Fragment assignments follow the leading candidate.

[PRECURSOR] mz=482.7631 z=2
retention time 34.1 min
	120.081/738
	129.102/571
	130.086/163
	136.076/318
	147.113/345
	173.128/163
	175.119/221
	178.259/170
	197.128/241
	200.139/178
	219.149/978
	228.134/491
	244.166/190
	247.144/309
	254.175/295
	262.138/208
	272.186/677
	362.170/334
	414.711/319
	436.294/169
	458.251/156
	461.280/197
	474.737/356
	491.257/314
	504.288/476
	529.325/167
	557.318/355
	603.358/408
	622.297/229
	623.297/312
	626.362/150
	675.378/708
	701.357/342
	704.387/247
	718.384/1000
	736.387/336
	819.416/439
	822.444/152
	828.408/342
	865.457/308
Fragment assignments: 718.38: y_6, 219.15: a_2, 120.08: imm F, 504.29: y_4, 603.36: y_5, 701.36: y_6-NH3, 362.17: b_3, 247.14: b_2, 865.46: y_7, 175.12: y_1
Possible sequences:
1. VFDVTK[Carbamyl]GR - 0.85
Formula: C42H69N13O13 | Precursor mass error: -2.2 ppm | Source protein: Membrane-associated progesterone receptor component 1 (Pgrmc1, O55022) | Protein's organism: Mus musculus | Neutral mass: 963.512 Da

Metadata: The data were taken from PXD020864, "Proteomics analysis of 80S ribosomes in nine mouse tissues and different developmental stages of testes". Taxonomy: Mus musculus. Sample details: material: liver; time: adult; extract: 80S ribosome (monosome) proteins. Proteins were cut into peptides with trypsin. Instrument: Orbitrap Fusion Lumos; fragmentation: HCD.